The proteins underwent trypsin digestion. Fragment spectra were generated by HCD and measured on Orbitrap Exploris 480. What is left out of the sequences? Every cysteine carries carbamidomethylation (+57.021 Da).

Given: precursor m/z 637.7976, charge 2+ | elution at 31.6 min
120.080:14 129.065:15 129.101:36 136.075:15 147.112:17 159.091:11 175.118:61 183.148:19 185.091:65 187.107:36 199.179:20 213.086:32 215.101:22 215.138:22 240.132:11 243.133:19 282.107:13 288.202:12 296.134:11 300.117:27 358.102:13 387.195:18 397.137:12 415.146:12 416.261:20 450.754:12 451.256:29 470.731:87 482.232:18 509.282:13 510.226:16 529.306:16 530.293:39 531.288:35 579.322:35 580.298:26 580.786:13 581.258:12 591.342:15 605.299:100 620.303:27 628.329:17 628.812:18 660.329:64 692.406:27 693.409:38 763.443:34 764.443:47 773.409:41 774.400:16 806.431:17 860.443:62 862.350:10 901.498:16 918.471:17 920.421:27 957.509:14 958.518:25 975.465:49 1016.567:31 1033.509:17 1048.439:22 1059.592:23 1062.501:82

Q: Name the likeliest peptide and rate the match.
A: {"DPSDSLEDQLR": "99%"}

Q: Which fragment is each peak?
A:
ion	m/z
y1	175.12
a2	185.09
b2	213.09
b3-H2O	282.11
y2	288.20
b3	300.12
b4-H2O	397.14
b4	415.15
y3	416.26
y4	531.29
y5	660.33
y6	773.41
y7	860.44
y8	975.47
y9	1062.50